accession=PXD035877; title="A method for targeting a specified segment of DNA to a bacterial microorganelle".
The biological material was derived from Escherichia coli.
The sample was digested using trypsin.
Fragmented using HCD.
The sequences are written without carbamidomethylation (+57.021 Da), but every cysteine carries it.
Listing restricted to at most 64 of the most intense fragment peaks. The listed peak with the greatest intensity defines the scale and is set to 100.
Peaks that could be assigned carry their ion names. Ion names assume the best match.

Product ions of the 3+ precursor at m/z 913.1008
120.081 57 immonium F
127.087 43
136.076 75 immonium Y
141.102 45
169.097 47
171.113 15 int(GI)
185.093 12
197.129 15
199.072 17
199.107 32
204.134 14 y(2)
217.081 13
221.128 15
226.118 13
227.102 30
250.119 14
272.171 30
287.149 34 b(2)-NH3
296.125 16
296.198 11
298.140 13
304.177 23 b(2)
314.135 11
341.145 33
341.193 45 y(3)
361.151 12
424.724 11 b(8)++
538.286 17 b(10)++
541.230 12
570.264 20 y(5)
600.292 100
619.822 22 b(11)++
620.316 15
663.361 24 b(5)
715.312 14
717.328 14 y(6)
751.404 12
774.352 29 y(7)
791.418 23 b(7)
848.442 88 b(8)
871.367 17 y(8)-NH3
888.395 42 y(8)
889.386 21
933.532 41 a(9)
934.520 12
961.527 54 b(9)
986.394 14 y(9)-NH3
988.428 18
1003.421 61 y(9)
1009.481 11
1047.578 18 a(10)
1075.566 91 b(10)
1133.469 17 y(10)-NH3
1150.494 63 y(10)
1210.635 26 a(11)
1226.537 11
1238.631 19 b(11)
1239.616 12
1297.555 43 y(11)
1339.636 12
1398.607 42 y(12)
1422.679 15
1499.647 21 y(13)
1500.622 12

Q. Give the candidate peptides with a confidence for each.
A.
- FRPYVGAGINYTTFFDNGFNDHGK, firm

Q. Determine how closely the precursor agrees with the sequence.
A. The computed m/z is 913.0980; the error is therefore +3.1 ppm.